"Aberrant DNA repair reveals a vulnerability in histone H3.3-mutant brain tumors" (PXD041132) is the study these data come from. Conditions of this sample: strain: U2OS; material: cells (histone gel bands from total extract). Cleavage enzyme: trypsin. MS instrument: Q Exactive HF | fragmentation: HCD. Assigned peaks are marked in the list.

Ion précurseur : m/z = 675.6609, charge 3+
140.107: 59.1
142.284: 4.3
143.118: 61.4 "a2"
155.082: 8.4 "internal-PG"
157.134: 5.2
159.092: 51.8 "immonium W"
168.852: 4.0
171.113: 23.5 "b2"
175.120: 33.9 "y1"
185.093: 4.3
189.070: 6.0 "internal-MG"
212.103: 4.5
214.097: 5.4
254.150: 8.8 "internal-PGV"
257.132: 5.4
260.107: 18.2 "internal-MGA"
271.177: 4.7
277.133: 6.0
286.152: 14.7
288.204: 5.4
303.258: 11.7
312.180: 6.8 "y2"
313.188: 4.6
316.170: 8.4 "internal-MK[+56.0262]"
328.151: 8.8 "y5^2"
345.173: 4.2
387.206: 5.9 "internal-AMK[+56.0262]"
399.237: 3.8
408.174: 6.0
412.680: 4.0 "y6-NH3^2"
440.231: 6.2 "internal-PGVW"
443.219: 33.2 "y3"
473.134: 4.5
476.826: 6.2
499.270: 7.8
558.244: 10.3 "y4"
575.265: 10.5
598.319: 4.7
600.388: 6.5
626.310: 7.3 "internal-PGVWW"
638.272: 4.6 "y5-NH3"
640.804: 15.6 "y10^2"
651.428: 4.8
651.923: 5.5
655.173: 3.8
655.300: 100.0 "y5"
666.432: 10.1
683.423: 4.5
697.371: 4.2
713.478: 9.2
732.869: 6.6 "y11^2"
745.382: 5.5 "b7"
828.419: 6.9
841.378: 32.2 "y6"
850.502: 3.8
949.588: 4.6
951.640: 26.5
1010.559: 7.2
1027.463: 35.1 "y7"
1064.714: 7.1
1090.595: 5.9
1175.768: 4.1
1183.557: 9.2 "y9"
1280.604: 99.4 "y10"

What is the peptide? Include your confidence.
AVMGAMK[+56.0262]PGVWWPDMHR
Confidence in the match: 90%

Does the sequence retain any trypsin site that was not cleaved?
None were missed.